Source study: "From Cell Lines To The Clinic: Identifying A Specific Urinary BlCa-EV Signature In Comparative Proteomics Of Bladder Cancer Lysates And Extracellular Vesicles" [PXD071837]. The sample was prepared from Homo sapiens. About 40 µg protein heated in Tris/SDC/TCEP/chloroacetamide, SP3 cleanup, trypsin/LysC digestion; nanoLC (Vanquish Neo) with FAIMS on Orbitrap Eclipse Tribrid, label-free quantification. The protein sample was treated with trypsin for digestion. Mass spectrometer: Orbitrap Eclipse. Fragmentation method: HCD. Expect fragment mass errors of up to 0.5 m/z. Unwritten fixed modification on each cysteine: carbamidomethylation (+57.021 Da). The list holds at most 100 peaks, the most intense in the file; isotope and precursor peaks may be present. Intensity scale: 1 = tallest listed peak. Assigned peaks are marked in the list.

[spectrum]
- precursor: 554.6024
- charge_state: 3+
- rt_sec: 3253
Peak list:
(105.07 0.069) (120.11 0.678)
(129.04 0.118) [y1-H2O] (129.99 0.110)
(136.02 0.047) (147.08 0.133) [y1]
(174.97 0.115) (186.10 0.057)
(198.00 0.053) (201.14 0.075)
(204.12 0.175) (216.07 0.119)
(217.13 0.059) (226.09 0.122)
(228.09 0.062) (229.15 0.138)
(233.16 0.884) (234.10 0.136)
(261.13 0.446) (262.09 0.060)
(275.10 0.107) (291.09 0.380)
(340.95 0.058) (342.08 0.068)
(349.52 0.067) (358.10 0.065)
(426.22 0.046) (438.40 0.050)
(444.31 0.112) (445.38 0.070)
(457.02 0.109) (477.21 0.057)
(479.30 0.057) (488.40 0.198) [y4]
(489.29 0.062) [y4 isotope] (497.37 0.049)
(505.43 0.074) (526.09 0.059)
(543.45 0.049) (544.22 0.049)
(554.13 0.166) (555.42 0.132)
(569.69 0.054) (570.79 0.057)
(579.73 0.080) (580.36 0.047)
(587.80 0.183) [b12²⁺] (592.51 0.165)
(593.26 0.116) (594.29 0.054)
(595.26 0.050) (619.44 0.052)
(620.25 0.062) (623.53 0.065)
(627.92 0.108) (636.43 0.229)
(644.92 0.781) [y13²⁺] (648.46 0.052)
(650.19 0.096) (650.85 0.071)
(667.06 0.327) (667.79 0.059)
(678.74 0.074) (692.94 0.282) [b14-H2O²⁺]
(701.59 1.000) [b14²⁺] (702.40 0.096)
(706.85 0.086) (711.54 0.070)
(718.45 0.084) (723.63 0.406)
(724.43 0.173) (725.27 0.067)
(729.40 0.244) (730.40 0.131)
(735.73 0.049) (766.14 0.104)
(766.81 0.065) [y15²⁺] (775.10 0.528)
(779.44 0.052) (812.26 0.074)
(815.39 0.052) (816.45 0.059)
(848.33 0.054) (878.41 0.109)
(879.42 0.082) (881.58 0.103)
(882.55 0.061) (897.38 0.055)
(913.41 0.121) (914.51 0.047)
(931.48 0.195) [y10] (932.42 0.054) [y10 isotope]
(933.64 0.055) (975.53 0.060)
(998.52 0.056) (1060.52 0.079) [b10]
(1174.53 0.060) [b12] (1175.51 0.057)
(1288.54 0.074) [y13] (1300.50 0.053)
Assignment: EEDLEDGSKGGGDILK [0.80]
Observed mass: 1660.785 Da